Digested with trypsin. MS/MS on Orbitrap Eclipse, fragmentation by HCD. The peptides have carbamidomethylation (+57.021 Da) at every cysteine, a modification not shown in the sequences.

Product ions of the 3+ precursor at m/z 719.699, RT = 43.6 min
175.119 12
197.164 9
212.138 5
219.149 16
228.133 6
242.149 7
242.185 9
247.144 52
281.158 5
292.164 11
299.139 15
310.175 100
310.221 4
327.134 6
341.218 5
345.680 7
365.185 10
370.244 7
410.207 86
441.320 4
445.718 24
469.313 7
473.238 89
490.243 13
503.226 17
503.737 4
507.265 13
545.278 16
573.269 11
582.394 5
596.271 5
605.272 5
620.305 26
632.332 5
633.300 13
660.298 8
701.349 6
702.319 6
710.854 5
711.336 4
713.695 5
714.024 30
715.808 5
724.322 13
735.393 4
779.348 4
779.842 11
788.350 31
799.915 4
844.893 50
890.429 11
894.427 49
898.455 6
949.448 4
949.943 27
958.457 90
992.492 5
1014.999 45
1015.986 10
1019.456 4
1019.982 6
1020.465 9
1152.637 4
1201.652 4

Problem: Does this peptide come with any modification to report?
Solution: No, there is none to report.

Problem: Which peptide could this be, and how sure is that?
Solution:
#1 KIQVLQQQADDAEERTER, probability 0.99

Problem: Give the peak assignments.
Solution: 175.119 y1, 281.158 y4^2, 345.680 y5^2, 410.207 y6^2, 890.429 y7, 445.718 y7^2, 503.226 y8^2, 596.271 y10^2, 660.298 y11^2, 724.322 y12^2, 788.350 y13^2, 844.893 y14^2, 894.427 y15^2, 958.457 y16^2, 1014.999 y17^2, 242.185 b2, 370.244 b3, 469.313 b4, 582.394 b5, 1152.637 b10, 715.808 y12-NH3^2, 779.348 y13-H2O^2, 779.842 y13-NH3^2, 949.448 y16-H2O^2, 949.943 y16-NH3^2, 441.320 a4, 713.695 precursor-H2O^3, 714.024 precursor-NH3^3, 228.133 int QV, 242.149 int IQ, 341.218 int IQV

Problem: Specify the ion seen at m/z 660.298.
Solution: m/z 660.298 corresponds to y11^2, i.e. the last 11 residues (QADDAEERTER), charge 2+.

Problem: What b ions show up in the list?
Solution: b2, b3, b4, b5 and b10.

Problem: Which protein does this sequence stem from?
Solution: Tropomyosin alpha-3 chain (I79_008041, G3HC01), residues 13 to 30 (shared; other genes: 1).

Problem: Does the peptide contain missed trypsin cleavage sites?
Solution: The sequence shows 2: after K1 and R15.